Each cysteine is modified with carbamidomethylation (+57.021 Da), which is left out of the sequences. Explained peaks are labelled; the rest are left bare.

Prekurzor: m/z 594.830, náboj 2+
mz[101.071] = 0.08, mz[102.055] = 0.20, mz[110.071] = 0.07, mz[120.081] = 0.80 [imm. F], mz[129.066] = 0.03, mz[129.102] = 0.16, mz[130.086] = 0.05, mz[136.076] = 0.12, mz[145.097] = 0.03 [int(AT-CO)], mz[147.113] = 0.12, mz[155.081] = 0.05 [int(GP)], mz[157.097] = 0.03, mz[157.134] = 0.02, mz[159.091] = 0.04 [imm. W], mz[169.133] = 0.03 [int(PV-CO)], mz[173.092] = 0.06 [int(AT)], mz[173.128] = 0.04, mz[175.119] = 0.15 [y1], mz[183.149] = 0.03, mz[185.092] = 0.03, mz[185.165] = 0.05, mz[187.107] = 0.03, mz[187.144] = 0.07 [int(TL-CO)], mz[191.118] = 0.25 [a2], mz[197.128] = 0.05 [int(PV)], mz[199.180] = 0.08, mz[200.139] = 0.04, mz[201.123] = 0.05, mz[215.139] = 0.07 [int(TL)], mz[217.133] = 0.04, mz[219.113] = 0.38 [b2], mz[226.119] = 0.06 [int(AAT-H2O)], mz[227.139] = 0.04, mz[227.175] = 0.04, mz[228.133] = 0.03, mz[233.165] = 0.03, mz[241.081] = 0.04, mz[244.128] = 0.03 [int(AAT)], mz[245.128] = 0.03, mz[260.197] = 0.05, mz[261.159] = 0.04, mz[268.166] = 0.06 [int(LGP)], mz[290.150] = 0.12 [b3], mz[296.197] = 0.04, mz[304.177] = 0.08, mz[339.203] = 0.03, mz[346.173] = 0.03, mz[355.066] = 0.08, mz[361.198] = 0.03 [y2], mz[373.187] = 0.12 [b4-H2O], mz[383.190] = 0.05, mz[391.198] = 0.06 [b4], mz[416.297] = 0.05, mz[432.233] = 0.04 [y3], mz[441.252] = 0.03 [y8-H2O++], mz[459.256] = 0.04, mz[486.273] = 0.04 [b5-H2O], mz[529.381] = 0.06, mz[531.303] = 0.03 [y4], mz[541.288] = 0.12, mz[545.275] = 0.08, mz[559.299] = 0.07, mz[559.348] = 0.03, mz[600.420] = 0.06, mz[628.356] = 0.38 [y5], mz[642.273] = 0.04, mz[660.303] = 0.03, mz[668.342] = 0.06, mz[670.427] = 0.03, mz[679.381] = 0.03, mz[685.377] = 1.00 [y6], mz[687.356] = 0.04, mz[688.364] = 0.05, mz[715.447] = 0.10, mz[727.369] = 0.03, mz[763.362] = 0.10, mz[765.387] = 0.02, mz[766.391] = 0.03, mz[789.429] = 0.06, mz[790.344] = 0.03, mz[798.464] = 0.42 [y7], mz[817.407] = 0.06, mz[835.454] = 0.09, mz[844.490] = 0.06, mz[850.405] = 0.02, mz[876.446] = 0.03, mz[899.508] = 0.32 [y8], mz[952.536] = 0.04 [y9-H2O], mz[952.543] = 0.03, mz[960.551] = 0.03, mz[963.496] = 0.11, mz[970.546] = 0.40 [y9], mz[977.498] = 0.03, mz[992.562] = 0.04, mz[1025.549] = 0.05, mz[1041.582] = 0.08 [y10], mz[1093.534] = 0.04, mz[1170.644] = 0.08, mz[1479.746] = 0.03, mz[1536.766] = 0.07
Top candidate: FAATLGPVAWR
Confidence: 0.99
Formula: C57H85N15O13
Monoisotopic mass: 1187.6451 Da
Cleavages seen: 10 of 10
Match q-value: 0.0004

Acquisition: Species sampled: Nicotiana benthamiana. Enzyme used for proteolysis: trypsin. Fragment m/z values are singly charged equivalents where a charge could be assigned, and as recorded otherwise.